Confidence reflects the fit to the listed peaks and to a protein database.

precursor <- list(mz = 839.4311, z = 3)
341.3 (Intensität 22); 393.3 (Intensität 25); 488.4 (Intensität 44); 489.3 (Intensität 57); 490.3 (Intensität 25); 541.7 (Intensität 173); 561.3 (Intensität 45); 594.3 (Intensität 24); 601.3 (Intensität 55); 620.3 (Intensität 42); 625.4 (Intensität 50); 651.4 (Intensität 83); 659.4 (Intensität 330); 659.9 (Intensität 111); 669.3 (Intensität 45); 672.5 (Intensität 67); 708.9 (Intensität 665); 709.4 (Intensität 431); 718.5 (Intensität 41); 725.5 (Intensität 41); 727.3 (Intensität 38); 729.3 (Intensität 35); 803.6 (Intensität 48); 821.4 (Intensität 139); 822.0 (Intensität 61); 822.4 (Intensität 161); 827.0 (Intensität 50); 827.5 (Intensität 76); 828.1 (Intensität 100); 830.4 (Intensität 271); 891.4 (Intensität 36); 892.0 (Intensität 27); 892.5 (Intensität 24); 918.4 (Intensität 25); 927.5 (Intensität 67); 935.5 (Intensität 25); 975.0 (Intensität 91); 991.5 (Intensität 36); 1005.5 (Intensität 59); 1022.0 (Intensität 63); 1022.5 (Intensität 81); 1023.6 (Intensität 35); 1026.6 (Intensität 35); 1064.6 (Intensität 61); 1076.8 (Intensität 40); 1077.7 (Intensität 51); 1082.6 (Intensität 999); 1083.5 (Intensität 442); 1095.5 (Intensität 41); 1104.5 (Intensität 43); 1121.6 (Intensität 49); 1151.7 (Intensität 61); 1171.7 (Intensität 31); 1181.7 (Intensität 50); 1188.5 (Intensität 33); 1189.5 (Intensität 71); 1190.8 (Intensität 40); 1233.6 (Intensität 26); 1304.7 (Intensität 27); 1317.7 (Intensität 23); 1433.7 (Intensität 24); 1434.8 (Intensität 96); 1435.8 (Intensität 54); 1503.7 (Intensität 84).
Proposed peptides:
* AVAALGGEPQGAVITVPAYFDDAQR (90%)
Share of listed intensity explained: 52%
Cleavages seen: 7 of 24
Neutral mass: 2515.271 Da
Residues whose order the peaks leave open: A1-E8, P9-A12, I14-T15, P17-D21, D22-Q24
Marked peaks:
489.3	y(4)
490.3	y(4) iso1
541.7	y(9)²⁺
561.3	b(13)²⁺
651.4	b(8)-H2O
659.4	b(15)-H2O²⁺
669.3	b(8)
708.9	b(16)-H2O²⁺
1022.5	b(12)
1023.6	b(12) iso1
1082.6	y(9)
1083.5	y(9) iso1
1121.6	b(13)
1171.7	b(24)²⁺
1181.7	y(10)
1317.7	b(15)-H2O
1434.8	b(16)
1435.8	b(16) iso1

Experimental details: Conditions of this sample: organism: Sulfobacillus thermosulfidooxidans; strain: DSM 9293; genome: GCF_900176145.1; material: planktonic cells. For digestion, trypsin was used. Instrument = LTQ Orbitrap Elite. Low-resolution MS/MS; allow 0.5 m/z on fragment masses.